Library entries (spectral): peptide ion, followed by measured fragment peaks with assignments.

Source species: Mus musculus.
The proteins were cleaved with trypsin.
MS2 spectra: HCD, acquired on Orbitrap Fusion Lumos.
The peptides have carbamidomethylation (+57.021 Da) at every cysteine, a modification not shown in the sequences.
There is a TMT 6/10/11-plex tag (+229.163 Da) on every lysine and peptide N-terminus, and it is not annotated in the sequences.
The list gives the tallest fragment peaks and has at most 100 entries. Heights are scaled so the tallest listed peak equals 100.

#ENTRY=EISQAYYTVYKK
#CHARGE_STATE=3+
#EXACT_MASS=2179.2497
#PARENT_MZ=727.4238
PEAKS
110.071=6
120.081=6
136.076=36 <Y immonium>
141.102=6
167.082=8
173.150=11
175.119=10
175.156=7
178.224=74
186.153=6
188.160=5
195.076=6
216.098=8 <internal-SQ>
230.170=100 <tag ion>
230.179=5
248.181=17
262.152=8
308.161=5
331.218=19 <a1>
359.213=56 <b1>
365.185=9
376.276=49 <y1>
379.716=6
418.208=8
444.302=9 <a2>
447.313=6
448.802=7 <y3++>
450.218=6
459.223=5
472.297=25 <b2>
488.257=9
489.288=17
498.337=8 <y4++>
541.319=7 <b3-H2O>
544.366=24
548.861=10 <y5++>
559.293=11
559.329=20 <b3>
571.357=25
576.356=7
577.409=5
630.392=14 <y6++>
659.393=12 <a4>
660.341=17
668.374=18
673.372=7
678.433=14
687.347=5
687.389=41 <b4>
711.924=6 <y7++>
721.421=6 <p-H2O+++>
729.364=7
730.432=9 <a5>
733.535=21 <y2>
737.431=28
739.471=5
741.483=8
747.374=12
747.445=7 <y8++>
758.426=56 <b5>
801.432=10
811.474=6 <y9++>
830.410=6
848.419=7
849.641=5
854.988=15 <y10++>
885.173=6
893.494=9 <a6>
896.598=27 <y3>
902.999=7 <b11++>
905.521=69
912.006=8
917.442=11
921.489=35 <b6>
923.532=16
935.452=11
976.052=9
995.667=17 <y4>
1003.558=7
1004.563=7
1011.571=9
1012.070=25
1036.503=10
1046.487=10
1056.558=7 <a7>
1064.495=38
1084.553=15 <b7>
1096.713=22 <y5>
1103.652=6
1167.588=5 <b8-H2O>
1185.599=15 <b8>
1259.776=23 <y6>
1284.670=11 <b9>
1422.841=15 <y7>
1493.879=11 <y8>
1553.855=7
1866.004=5
1868.009=8
1870.025=12
1872.017=6
//
Probability: 0.99

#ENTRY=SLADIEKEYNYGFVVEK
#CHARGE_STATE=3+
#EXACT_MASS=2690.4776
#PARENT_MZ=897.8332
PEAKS
110.071=9
120.081=23 <F immonium>
136.076=11 <Y immonium>
138.055=3
144.140=2
144.576=2
147.984=3
156.123=3
157.133=3
159.076=3
167.081=4
173.092=3
173.150=9
175.119=9
175.156=3
177.911=2
178.223=100
183.740=3
185.092=4
186.153=4
188.160=5
212.035=3
213.087=3
226.118=4
229.167=3
230.170=78 <tag ion>
238.119=3
238.333=3
240.134=3
241.566=3
248.181=16
258.109=3
259.093=3
259.599=3
277.493=2
278.114=3
286.950=3
287.796=3
317.202=13 <b1>
354.085=3
367.228=3
375.740=4
376.276=42 <y1>
402.291=3 <a2>
412.277=3 <b2-H2O>
414.328=3
424.525=4
425.264=3
430.288=11 <b2>
441.145=4
447.314=8
456.962=3
459.155=5
473.329=17 <a3>
487.308=3 <y2-H2O>
501.324=7 <b3>
505.319=17 <y2>
530.191=4
548.363=3
590.335=5
604.388=13 <y3>
608.372=7 <b7++>
616.352=36 <b4>
627.403=5
630.403=9
658.896=4
672.894=10 <b8++>
701.414=5
703.456=9 <y4>
722.377=4
726.074=4
728.447=3
729.435=7 <b5>
740.433=4
787.483=4
811.450=6 <b10++>
850.528=5 <y5>
858.476=7 <b6>
878.981=8
892.979=6 <b11++>
907.547=12 <y6>
917.513=4 <y11++>
921.489=18 <b12++>
945.434=6
956.508=6
979.487=3
981.031=5
985.209=3
995.026=6 <b13++>
1029.163=5
1047.517=5
1070.610=7 <y7>
1093.146=3
1184.651=7 <y8>
1232.625=4
1267.685=5
1318.847=4
1347.718=6 <y9>
1368.625=5
1462.724=4
//
Probability: 0.99

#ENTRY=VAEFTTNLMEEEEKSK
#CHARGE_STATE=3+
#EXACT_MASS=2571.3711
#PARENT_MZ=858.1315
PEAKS
110.071=7
110.074=2
114.608=2
115.584=2
120.081=9 <F immonium>
120.720=2
155.126=3
173.150=3
175.119=5
175.156=5
178.223=55
185.092=4
186.153=6
188.160=6
199.108=4
200.140=3
201.087=5 <internal-AE>
207.117=3
213.427=2
216.205=2
227.103=6
228.556=3
229.166=3
230.170=100 <tag ion>
234.373=3
238.356=3
241.082=3
248.181=10
255.454=3
272.661=2
301.244=23 <a1>
317.145=3 <internal-TTN>
329.239=26 <b1>
337.187=3
338.697=3
343.255=5
343.306=3
376.276=20 <y1>
400.277=12 <b2>
410.787=6 <y3++>
455.220=4
463.309=18 <y2>
475.308=5 <y4++>
487.308=3 <internal-EK>
489.360=4
501.325=7 <a3>
520.753=4
529.319=28 <b3>
539.829=9 <y5++>
547.294=7
564.357=5
601.353=3
604.353=4 <y6++>
615.478=3
618.369=3
626.420=3
646.362=6
648.394=5 <a4>
666.450=4
669.372=5
676.388=15 <b4>
692.620=3
733.409=4
734.402=3
753.992=3
777.436=9 <b5>
792.477=3
820.567=8 <y3>
847.955=5 <y10++>
848.461=5 <y10++ iso1>
852.462=6 <p-NH3+++>
860.474=4 <b6-H2O>
878.482=8 <b6>
936.059=6
940.997=3
949.610=6 <y4>
964.527=5 <a7>
992.526=21 <b7>
1023.040=7
1056.042=3
1078.649=3 <y5>
1105.612=5 <b8>
1108.565=4
1123.077=6
1199.625=4
1207.697=7 <y6>
1208.139=7
1208.634=15
1223.631=3
1236.647=5 <b9>
1267.625=3
1318.729=4 <y7-H2O>
1336.740=9 <y7>
1365.693=5 <b10>
1438.103=3
1467.779=12 <y8>
1537.779=3
1580.855=4 <y9>
1623.784=3 <b12>
1641.835=4
//
Probability: 0.99

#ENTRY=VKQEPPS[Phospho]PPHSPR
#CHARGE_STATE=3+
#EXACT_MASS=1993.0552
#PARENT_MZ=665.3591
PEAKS
110.071=5 <H immonium>
112.087=3 <R-NH3 immonium>
114.410=2
114.749=3
114.896=3
115.087=4
115.650=3
119.053=3
121.447=3
134.013=3
136.075=4
139.087=6
153.102=4
153.265=4
160.075=4
167.081=5
168.816=4
173.149=7
175.119=15 <y1>
175.156=5
176.160=6
178.224=100
186.152=4
187.585=3
188.160=6
195.906=4
213.321=4
230.170=57 <tag ion>
247.197=5
248.181=31
255.145=5 <y2-NH3>
264.135=5
272.172=7 <y2>
301.244=6 <a1>
329.239=4 <b1>
329.753=5
343.752=8 <b2++>
367.230=6
376.276=7
393.784=13
403.213=6
407.782=7 <b3++>
426.266=6
451.813=4
458.306=22
472.303=38 <b4++>
478.278=11
496.307=4
502.305=5
520.829=15 <b5++>
532.188=5
555.356=5
565.277=5
582.629=4
585.377=8
593.316=9 <y5>
596.360=4
602.425=4
603.867=15 <b7-H3PO4++>
607.415=6
616.421=75
616.805=9
625.426=19
632.701=14 <p-H3PO4+++>
633.035=52
637.646=5
639.039=20
645.847=5
690.369=32 <y6>
789.482=6
814.557=6 <b3>
856.442=7 <y8-H3PO4>
869.986=5
870.485=9
879.434=5
953.498=6 <y9-H3PO4>
971.503=7
1043.718=6
1074.709=9
1077.714=8
//
Probability: 0.99